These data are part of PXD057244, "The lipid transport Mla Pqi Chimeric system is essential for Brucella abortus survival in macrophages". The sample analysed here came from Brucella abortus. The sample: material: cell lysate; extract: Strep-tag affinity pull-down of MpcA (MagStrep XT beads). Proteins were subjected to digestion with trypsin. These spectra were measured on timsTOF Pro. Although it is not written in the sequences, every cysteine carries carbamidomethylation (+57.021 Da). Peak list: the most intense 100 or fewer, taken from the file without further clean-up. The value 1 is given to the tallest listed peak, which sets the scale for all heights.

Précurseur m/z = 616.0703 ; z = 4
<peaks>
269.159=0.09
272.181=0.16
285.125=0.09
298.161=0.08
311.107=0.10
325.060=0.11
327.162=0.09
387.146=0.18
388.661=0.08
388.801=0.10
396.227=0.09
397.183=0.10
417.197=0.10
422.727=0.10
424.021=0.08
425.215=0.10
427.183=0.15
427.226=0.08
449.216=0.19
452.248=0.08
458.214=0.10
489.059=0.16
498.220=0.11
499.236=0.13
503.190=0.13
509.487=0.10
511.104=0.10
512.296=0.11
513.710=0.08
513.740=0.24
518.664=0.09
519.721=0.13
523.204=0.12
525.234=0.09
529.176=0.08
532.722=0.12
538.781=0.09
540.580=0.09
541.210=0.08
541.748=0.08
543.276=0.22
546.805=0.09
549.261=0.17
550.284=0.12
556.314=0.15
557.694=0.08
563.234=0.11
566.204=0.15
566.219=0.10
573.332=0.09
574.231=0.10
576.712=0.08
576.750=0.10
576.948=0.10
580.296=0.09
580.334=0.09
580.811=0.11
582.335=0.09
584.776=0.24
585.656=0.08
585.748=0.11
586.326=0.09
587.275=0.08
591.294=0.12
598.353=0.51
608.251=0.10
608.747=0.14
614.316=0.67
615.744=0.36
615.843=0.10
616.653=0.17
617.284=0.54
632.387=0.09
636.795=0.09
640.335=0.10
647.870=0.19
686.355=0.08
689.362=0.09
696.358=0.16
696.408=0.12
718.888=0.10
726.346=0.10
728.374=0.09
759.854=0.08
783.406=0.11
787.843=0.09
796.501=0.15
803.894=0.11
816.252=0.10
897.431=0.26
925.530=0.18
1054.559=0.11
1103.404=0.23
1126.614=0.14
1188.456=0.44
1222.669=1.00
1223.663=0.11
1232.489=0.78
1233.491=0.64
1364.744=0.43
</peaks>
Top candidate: KAVDEAPADEAAAPAEEVVPEKPK, 90%
Elemental formula: C107H173N27O39
Theoretical neutral mass: 2460.2384 Da
Mass error: +5.6 ppm
Matched intensity: 32%
Bond coverage: 11 of 23
From protein: Ribonuclease E (rne, Q57DJ7)
Observed mass: 2460.252 Da
Residues whose order the peaks leave open: K1-E5, P7-D9, P14-A15, P20-K24
Explained peaks: 396.23 [b4-H2O]; 427.18 [internal PAEE]; 449.22 [b9^2+]; 452.25 [internal PEKP]; 513.74 [b10^2+]; 543.28 [b5]; 549.26 [b11^2+]; 580.33 [y5-H2O]; 584.78 [b12^2+]; 598.35 [y5]; 614.32 [b6]; 640.34 [y19^3+]; 759.85 [b16-H2O^2+]; 796.50 [y7]; 897.43 [b9]; 925.53 [y8]; 1054.56 [y9]; 1222.67 [y11]; 1223.66 [y11 isotope]; 1364.74 [y13]